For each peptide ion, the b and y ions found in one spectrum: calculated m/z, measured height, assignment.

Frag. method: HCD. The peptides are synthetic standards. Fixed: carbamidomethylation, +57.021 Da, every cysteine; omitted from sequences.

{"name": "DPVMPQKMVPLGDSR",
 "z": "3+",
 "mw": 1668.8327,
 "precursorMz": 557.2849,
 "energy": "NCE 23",
 "mz": [213.087, 262.151, 312.155, 322.672, 372.206, 398.705, 434.199, 443.196, 464.225, 513.759, 547.283, 562.286, 614.329, 618.828, 644.336, 668.307, 679.850, 729.384, 743.405, 796.402, 874.445, 927.443, 1026.511],
 "rel_int": [30, 80, 170, 500, 20, 50, 80, 110, 240, 260, 60, 40, 450, 20, 1000, 20, 200, 80, 30, 70, 20, 210, 190],
 "assignment": ["b2", "y2", "b3", "y6^2", "y7^2", "b7^2", "y4", "b4", "b8^2", "b9^2", "y5", "b10^2", "y11^2", "b11^2", "y6", "b6", "y12^2", "y13^2", "y7", "b7", "y8", "b8", "b9"]}

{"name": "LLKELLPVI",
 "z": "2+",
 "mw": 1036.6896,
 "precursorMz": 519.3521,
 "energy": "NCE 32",
 "mz": [132.102, 227.175, 231.170, 328.223, 355.270, 355.744, 404.271, 441.307, 484.313, 597.397, 710.481, 807.534, 811.529, 906.602, 924.613],
 "rel_int": [420, 140, 120, 460, 50, 50, 170, 80, 560, 340, 1000, 60, 110, 140, 20],
 "assignment": ["y1", "b2", "y2", "y3", "b3", "b6^2", "b7^2", "y4", "b4", "b5", "b6", "b7", "y7", "b8", "y8"]}

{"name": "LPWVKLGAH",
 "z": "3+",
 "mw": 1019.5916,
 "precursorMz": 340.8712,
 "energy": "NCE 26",
 "mz": [156.077, 199.113, 211.144, 227.114, 263.161, 284.135, 312.695, 397.223, 405.735, 454.261, 525.314, 624.387, 810.462],
 "rel_int": [240, 20, 30, 30, 10, 390, 40, 220, 240, 1000, 220, 430, 190],
 "assignment": ["y1", "y4^2", "b2", "y2", "y5^2", "y3", "y6^2", "b3", "y7^2", "y8^2", "y5", "b5", "y7"]}

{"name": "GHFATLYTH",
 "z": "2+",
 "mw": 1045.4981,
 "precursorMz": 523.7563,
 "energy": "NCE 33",
 "mz": [156.077, 195.088, 257.124, 342.156, 413.193, 420.188, 533.272, 627.325, 634.320, 705.357, 790.388, 852.425],
 "rel_int": [590, 1000, 330, 330, 70, 130, 70, 60, 80, 210, 60, 230],
 "assignment": ["y1", "b2", "y2", "b3", "b4", "y3", "y4", "b6", "y5", "y6", "b7", "y7"]}